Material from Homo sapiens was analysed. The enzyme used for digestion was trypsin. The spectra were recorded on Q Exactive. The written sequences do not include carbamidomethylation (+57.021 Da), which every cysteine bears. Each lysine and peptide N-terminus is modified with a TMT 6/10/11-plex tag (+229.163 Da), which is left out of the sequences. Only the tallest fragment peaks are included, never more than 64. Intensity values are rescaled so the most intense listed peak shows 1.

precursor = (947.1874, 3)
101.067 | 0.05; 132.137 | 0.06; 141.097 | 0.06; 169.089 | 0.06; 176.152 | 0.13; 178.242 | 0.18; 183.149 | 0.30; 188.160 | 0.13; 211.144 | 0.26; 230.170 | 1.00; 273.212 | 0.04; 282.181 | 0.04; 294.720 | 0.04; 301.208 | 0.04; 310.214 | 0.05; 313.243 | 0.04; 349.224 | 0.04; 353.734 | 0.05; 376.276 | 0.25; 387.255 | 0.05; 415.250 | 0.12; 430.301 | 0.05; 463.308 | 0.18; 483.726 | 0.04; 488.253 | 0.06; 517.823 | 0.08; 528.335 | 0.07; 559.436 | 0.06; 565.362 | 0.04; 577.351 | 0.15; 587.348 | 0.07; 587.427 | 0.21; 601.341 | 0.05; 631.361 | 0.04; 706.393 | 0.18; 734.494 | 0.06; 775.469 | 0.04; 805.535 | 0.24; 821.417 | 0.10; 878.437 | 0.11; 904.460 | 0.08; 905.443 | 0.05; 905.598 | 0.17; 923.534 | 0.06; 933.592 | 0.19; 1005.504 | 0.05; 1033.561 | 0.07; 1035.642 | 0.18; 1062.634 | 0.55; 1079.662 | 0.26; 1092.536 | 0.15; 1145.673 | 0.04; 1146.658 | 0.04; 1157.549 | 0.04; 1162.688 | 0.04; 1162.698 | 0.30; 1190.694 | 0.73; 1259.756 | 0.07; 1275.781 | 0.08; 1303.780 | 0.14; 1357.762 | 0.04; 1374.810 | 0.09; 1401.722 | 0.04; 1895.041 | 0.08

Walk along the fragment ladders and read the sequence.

Precursor m/z 947.1874 at 3+ works out to 2838.540 Da neutral mass.

y series (read from the C-terminus; start 19.018, water plus a proton):
y1 376.276: +357.258 = K(+229.16)
y2 463.308: +87.032 = S
y3 577.351: +114.043 = N
y4 706.393: +129.042 = E
y5 821.417: +115.024 = D
Subtract the last y ion from the whole peptide (MH+): 2018.13 = residues not identified by this step

The b series goes from the N-terminus, and its starting value is a proton (1.007):
b1 587.427: +586.420 = K(+229.16) with the terminal +229.16
b2 734.494: +147.067 = F
b3 805.535: +71.041 = A
b4 933.592: +128.057 = Q
b5 1062.634: +129.042 = E
b6 1190.694: +128.060 = Q
b7 1303.780: +113.086 = L/I
b8 1374.810: +71.030 = A

Given the precursor mass, the b ion at 1374.810 and the y ion at 821.417 break bonds that are 644.33 apart: residues not identified by this step

These singly charged ions give only part of the sequence: KFAQEQLA{644.33}DENSK. Leu and Ile weigh the same, so both are written L.

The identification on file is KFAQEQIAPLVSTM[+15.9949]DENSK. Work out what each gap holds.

- PLVSTM[+15.9949]: calculated 644.320, observed 644.33
Its calculated mass is 2838.541 Da, and the precursor gives 2838.540.

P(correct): 99%
Assigned peaks:
230.170  whole tag
282.181  int(IAP)
310.214  int(PLV)
376.276  y1+
463.308  y2+
559.436  a1+
577.351  y3+
587.427  b1+
706.393  y4+
734.494  b2+
805.535  b3+
821.417  y5+
904.460  y6-CH4SO+
905.598  a4+
933.592  b4+
1005.504  y7-CH4SO+
1062.634  b5+
1092.536  y8-CH4SO+
1162.698  a6+
1190.694  b6+
1275.781  a7+
1303.780  b7+
1374.810  b8+